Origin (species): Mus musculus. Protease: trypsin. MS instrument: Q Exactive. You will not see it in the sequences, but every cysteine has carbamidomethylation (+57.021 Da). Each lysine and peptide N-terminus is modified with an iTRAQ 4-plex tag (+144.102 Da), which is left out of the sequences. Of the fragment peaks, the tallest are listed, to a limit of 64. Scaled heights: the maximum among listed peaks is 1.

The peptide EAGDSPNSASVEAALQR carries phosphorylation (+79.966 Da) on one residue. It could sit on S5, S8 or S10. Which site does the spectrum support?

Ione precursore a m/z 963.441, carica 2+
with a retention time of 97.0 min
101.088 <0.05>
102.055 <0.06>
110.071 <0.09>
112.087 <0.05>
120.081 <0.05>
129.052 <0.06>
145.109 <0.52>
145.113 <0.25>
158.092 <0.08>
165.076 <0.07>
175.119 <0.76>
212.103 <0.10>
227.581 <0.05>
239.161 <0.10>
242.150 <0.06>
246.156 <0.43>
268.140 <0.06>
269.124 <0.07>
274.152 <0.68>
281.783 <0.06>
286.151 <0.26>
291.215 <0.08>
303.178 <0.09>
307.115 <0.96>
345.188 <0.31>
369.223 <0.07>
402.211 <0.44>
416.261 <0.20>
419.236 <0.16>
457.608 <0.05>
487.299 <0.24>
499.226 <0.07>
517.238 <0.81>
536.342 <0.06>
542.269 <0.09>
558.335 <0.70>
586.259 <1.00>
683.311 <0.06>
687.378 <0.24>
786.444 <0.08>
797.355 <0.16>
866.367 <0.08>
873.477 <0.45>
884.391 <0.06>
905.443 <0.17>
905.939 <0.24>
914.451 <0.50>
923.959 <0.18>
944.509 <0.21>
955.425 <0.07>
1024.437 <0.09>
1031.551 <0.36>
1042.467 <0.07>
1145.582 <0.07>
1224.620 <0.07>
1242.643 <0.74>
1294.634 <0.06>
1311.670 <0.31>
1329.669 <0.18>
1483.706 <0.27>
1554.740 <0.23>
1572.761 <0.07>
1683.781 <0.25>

S5, not S8, is consistent with y(10) at 1031.551, y(11) at 1145.582 and y(12) at 1242.643. The ion evidence from y(8) at 873.477, y(10) at 1031.551 and y(12) at 1242.643 matches a modified S5 and not a modification on S10. Assigned site S5: EAGDS[Phospho]PNSASVEAALQR.

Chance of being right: 99%
Fragment ions:
102.06,imm. E
112.09,imm. R-NH3
145.11,tag ion
158.09,y(1)-NH3
175.12,y(1)
212.10,internal PN
242.15,internal LQ
246.16,a(1)
274.15,b(1)
286.15,y(2)-NH3
303.18,y(2)
345.19,b(2)
402.21,b(3)
416.26,y(3)
487.30,y(4)
499.23,b(4)-H2O
517.24,b(4)
558.34,y(5)
586.26,b(5)-H3PO4
683.31,b(6)-H3PO4
687.38,y(6)
786.44,y(7)
797.36,b(7)-H3PO4
873.48,y(8)
884.39,b(8)-H3PO4
914.45,parent-H3PO4^2
944.51,y(9)
955.43,b(9)-H3PO4
1031.55,y(10)
1145.58,y(11)
1242.64,y(12)
1311.67,y(13)-H3PO4
1483.71,y(15)-H3PO4
1554.74,y(16)-H3PO4